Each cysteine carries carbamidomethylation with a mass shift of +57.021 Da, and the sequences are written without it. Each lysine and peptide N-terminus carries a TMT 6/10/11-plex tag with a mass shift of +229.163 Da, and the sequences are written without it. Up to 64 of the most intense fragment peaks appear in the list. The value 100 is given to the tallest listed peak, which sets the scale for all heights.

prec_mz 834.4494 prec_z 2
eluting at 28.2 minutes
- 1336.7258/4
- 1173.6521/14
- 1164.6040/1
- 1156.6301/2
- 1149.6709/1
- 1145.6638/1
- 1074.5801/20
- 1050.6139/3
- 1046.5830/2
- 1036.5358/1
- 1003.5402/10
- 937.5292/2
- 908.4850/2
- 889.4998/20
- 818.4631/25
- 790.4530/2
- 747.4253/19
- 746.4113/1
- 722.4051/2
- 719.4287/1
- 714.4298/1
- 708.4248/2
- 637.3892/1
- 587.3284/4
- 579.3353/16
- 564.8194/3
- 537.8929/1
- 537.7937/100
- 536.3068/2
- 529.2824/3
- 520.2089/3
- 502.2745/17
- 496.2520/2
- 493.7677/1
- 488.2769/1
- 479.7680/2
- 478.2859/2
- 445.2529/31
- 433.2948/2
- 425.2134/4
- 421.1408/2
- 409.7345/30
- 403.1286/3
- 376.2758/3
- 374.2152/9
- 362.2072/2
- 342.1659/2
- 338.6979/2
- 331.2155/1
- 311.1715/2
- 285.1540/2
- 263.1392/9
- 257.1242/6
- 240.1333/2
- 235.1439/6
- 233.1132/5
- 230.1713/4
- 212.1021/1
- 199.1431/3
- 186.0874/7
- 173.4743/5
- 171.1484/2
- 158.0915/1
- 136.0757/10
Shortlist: {"TFTPAAANAVYVVD": "very strong"}
PTMs: only the fixed ones
Molecular formula: C74[13C]4H119N16[15N]O23
Calculated mass: 1666.8769 Da
Share of listed intensity explained: 39%
Bonds covered: 11 of 13
Peptide ends: one end was not made by the enzyme
Order taken from the database: P4-A5, V13-D14
Annotation:
- 1336.7258/4 (b11)
- 1173.6521/14 (b10)
- 1164.6040/1 (unassigned)
- 1156.6301/2 (b10-17)
- 1149.6709/1 (unassigned)
- 1145.6638/1 (unassigned)
- 1074.5801/20 (b9)
- 1050.6139/3 (unassigned)
- 1046.5830/2 (a9)
- 1036.5358/1 (unassigned)
- 1003.5402/10 (b8)
- 937.5292/2 (unassigned)
- 908.4850/2 (unassigned)
- 889.4998/20 (b7)
- 818.4631/25 (b6)
- 790.4530/2 (unassigned)
- 747.4253/19 (b5)
- 746.4113/1 (unassigned)
- 722.4051/2 (unassigned)
- 719.4287/1 (a5)
- 714.4298/1 (unassigned)
- 708.4248/2 (unassigned)
- 637.3892/1 (unassigned)
- 587.3284/4 (unassigned)
- 579.3353/16 (b3)
- 564.8194/3 (unassigned)
- 537.8929/1 (unassigned)
- 537.7937/100 (unassigned)
- 536.3068/2 (unassigned)
- 529.2824/3 (unassigned)
- 520.2089/3 (unassigned)
- 502.2745/17 (unassigned)
- 496.2520/2 (int(PAAANA))
- 493.7677/1 (unassigned)
- 488.2769/1 (unassigned)
- 479.7680/2 (unassigned)
- 478.2859/2 (b2)
- 445.2529/31 (unassigned)
- 433.2948/2 (unassigned)
- 425.2134/4 (int(PAAAN))
- 421.1408/2 (unassigned)
- 409.7345/30 (unassigned)
- 403.1286/3 (unassigned)
- 376.2758/3 (unassigned)
- 374.2152/9 (unassigned)
- 362.2072/2 (int(VYV))
- 342.1659/2 (unassigned)
- 338.6979/2 (unassigned)
- 331.2155/1 (b1)
- 311.1715/2 (int(PAAA))
- 285.1540/2 (int(NAV))
- 263.1392/9 (unassigned)
- 257.1242/6 (int(AAN))
- 240.1333/2 (int(PAA))
- 235.1439/6 (unassigned)
- 233.1132/5 (y2)
- 230.1713/4 (whole tag)
- 212.1021/1 (unassigned)
- 199.1431/3 (unassigned)
- 186.0874/7 (unassigned)
- 173.4743/5 (unassigned)
- 171.1484/2 (unassigned)
- 158.0915/1 (unassigned)
- 136.0757/10 (imm(Y))

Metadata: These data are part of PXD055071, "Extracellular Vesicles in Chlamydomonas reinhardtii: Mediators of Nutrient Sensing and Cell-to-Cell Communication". The sample material stems from Chlamydomonas reinhardtii. Conditions of this sample: material: extracellular vesicles from culture medium. Digestion enzyme: trypsin. MS2 spectra: HCD, acquired on Orbitrap Fusion.